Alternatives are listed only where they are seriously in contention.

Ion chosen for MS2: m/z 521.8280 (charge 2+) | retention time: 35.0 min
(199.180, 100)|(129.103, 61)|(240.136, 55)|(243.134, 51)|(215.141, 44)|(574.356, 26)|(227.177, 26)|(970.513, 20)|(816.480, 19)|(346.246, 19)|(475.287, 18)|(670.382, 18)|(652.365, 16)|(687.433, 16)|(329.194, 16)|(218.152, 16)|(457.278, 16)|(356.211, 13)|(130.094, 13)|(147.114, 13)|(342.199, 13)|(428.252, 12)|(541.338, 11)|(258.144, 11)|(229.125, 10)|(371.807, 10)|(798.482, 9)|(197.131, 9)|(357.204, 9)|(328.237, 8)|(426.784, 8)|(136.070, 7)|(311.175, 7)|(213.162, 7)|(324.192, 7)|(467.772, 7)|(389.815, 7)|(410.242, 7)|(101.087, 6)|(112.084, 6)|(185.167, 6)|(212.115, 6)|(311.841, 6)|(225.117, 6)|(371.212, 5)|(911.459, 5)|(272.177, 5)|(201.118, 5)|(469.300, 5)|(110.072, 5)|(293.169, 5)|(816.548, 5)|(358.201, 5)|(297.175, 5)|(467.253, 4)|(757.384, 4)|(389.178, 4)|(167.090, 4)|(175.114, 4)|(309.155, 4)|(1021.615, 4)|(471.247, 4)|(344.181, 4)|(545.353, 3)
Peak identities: 147.114 (y1 +K); 218.152 (y2 +A); 346.246 (y3 +K); 475.287 (y4 +E); 574.356 (y5 +V); 687.433 (y6 +I); 816.480 (y7 +E); 227.177 (b2 +LI); 356.211 (b3 +E); 469.300 (b4 +I); 129.103 (y1-H2O); 328.237 (y3-H2O); 457.278 (y4-H2O); 798.482 (y7-H2O); 199.180 (a2); 428.252 (internal-VEKA); 471.247 (internal-EIVE)
Peptide matches:
* LIEIVEKAK: confident, 99%
Mods: none; Chemical formula: C48H87N11O14; Precursor error: -1.9 ppm; Matched intensity: 44%; Bonds covered: 7 of 8; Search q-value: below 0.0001; Source protein: Small ribosomal subunit protein uS17 (rpsQ, Q8NSZ7); Protein's organism: Corynebacterium glutamicum; Neutral mass: 1041.641 Da; Order not fixed by the main ion series: none

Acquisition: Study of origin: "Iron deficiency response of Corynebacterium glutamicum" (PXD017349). Species sampled: Corynebacterium glutamicum ATCC 13032. Experimental condition: strain: ATCC 13032; genotype: wild type; material: cells; medium: glucose minimal medium; time: late exponential phase; treatment: regular iron; dose: 36 µM iron. Digestion: trypsin. Spectra from TripleTOF 6600.